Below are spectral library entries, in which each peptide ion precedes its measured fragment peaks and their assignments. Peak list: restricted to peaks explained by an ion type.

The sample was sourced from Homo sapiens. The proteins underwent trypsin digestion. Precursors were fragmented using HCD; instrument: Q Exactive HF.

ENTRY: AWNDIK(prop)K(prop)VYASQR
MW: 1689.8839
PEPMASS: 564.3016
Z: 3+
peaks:
mass_to_charge: 624.312 intensity: 999 label: y5
mass_to_charge: 723.381 intensity: 452 label: y6
mass_to_charge: 461.247 intensity: 364 label: y4
mass_to_charge: 907.503 intensity: 227 label: y7
mass_to_charge: 136.076 intensity: 194 label: Y immonium
mass_to_charge: 258.123 intensity: 190 label: b2
mass_to_charge: 390.211 intensity: 186 label: y3
mass_to_charge: 175.120 intensity: 180 label: y1
mass_to_charge: 230.130 intensity: 166 label: a2
mass_to_charge: 207.114 intensity: 135 label: YA-CO internal
mass_to_charge: 784.396 intensity: 116 label: b6
mass_to_charge: 600.274 intensity: 93 label: b5
mass_to_charge: 487.190 intensity: 84 label: b4
mass_to_charge: 235.109 intensity: 81 label: YA internal
mass_to_charge: 1091.616 intensity: 74 label: y8
mass_to_charge: 159.092 intensity: 72 label: W immonium
mass_to_charge: 546.312 intensity: 62 label: y8++
mass_to_charge: 369.251 intensity: 61 label: K(prop)K(prop) internal
mass_to_charge: 230.077 intensity: 54 label: ND internal
mass_to_charge: 527.284 intensity: 54 label: NDIK(prop) internal
mass_to_charge: 468.322 intensity: 53 label: K(prop)K(prop)V internal
mass_to_charge: 801.424 intensity: 52 label: y12-H2O++
mass_to_charge: 767.378 intensity: 51 label: b6-NH3
mass_to_charge: 968.523 intensity: 46 label: b7
mass_to_charge: 343.160 intensity: 46 label: NDI internal
mass_to_charge: 572.281 intensity: 42 label: a5
mass_to_charge: 951.495 intensity: 40 label: b7-NH3
mass_to_charge: 286.150 intensity: 40 label: y2-NH3
mass_to_charge: 372.171 intensity: 36 label: b3
mass_to_charge: 413.237 intensity: 34 label: DIK(prop) internal
mass_to_charge: 766.395 intensity: 32 label: b6-H2O
mass_to_charge: 303.177 intensity: 30 label: y2
How sure: 90%

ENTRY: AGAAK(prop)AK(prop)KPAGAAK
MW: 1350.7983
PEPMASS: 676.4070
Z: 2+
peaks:
mass_to_charge: 514.299 intensity: 999 label: y6
mass_to_charge: 897.553 intensity: 930 label: y9
mass_to_charge: 826.516 intensity: 461 label: y8
mass_to_charge: 642.395 intensity: 447 label: y7
mass_to_charge: 200.103 intensity: 421 label: b3
mass_to_charge: 541.341 intensity: 370 label: y10++
mass_to_charge: 455.262 intensity: 370 label: b5
mass_to_charge: 576.859 intensity: 337 label: y11++
mass_to_charge: 147.113 intensity: 294 label: y1
mass_to_charge: 1081.676 intensity: 283 label: y10
mass_to_charge: 256.166 intensity: 276 label: AK(prop) internal
mass_to_charge: 218.150 intensity: 273 label: y2
mass_to_charge: 129.103 intensity: 247 label: y1-H2O
mass_to_charge: 526.299 intensity: 236 label: b6
mass_to_charge: 271.141 intensity: 228 label: b4
mass_to_charge: 612.378 intensity: 225 label: y12++
mass_to_charge: 710.420 intensity: 203 label: b7
mass_to_charge: 346.209 intensity: 176 label: y4
mass_to_charge: 243.146 intensity: 169 label: a4
mass_to_charge: 640.890 intensity: 161 label: y13++
mass_to_charge: 327.203 intensity: 143 label: AAK(prop) internal
mass_to_charge: 130.087 intensity: 133 label: y1-NH3
mass_to_charge: 313.224 intensity: 121 label: K(prop)K internal
mass_to_charge: 368.194 intensity: 109 label: PAGAA internal
mass_to_charge: 427.270 intensity: 104 label: a5
mass_to_charge: 440.287 intensity: 101 label: K(prop)AK(prop) internal
mass_to_charge: 667.404 intensity: 90 label: p-H2O++
mass_to_charge: 129.066 intensity: 82 label: b2
mass_to_charge: 935.567 intensity: 77 label: b9
mass_to_charge: 1152.715 intensity: 77 label: y11
mass_to_charge: 1134.667 intensity: 76 label: b12
mass_to_charge: 297.156 intensity: 74 label: PAGA internal
mass_to_charge: 838.515 intensity: 69 label: b8
mass_to_charge: 289.189 intensity: 67 label: y3
mass_to_charge: 417.246 intensity: 54 label: y5
mass_to_charge: 1205.694 intensity: 53 label: b13
mass_to_charge: 1006.610 intensity: 52 label: b10
mass_to_charge: 498.303 intensity: 50 label: a6
mass_to_charge: 226.119 intensity: 49 label: PAG internal
mass_to_charge: 200.140 intensity: 46 label: y2-H2O
How sure: 90%

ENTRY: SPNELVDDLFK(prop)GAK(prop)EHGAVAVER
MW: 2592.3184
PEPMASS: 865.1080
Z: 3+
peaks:
mass_to_charge: 977.507 intensity: 999 label: y17++
mass_to_charge: 1027.537 intensity: 964 label: y18++ iso1
mass_to_charge: 1279.669 intensity: 868 label: y12
mass_to_charge: 640.336 intensity: 739 label: b6
mass_to_charge: 185.092 intensity: 726 label: b2
mass_to_charge: 1027.039 intensity: 633 label: y18++
mass_to_charge: 428.177 intensity: 599 label: b4
mass_to_charge: 732.400 intensity: 585 label: y13++
mass_to_charge: 838.454 intensity: 501 label: y8
mass_to_charge: 862.482 intensity: 496 label: y15++
mass_to_charge: 242.151 intensity: 410 label: AVA internal
mass_to_charge: 967.488 intensity: 407 label: y9
mass_to_charge: 805.934 intensity: 400 label: y14++
mass_to_charge: 701.398 intensity: 374 label: y7
mass_to_charge: 1463.790 intensity: 345 label: y13
mass_to_charge: 541.264 intensity: 320 label: b5
mass_to_charge: 513.271 intensity: 289 label: a5
mass_to_charge: 1151.612 intensity: 286 label: y10
mass_to_charge: 341.147 intensity: 285 label: PNE internal
mass_to_charge: 859.451 intensity: 259 label: p-NH3+++
mass_to_charge: 1018.540 intensity: 254 label: y18-NH3++
mass_to_charge: 1205.131 intensity: 252 label: y21++
mass_to_charge: 400.181 intensity: 239 label: a4
mass_to_charge: 1148.112 intensity: 228 label: y20++
mass_to_charge: 968.507 intensity: 200 label: y17-H2O++
mass_to_charge: 474.268 intensity: 199 label: y4
How sure: 90%

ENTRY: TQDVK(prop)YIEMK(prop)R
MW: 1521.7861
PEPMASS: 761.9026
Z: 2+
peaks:
mass_to_charge: 895.471 intensity: 999 label: y6
mass_to_charge: 1079.593 intensity: 922 label: y7
mass_to_charge: 1293.690 intensity: 715 label: y9
mass_to_charge: 345.141 intensity: 709 label: b3
mass_to_charge: 732.410 intensity: 555 label: y5
mass_to_charge: 230.114 intensity: 551 label: b2
mass_to_charge: 175.119 intensity: 488 label: y1
mass_to_charge: 619.324 intensity: 392 label: y4
mass_to_charge: 1178.662 intensity: 298 label: y8
mass_to_charge: 490.283 intensity: 179 label: y3
mass_to_charge: 416.214 intensity: 137 label: a4
mass_to_charge: 444.212 intensity: 109 label: b4
mass_to_charge: 136.076 intensity: 108 label: Y immonium
mass_to_charge: 359.240 intensity: 92 label: y2
mass_to_charge: 328.115 intensity: 88 label: b3-NH3
How sure: 90%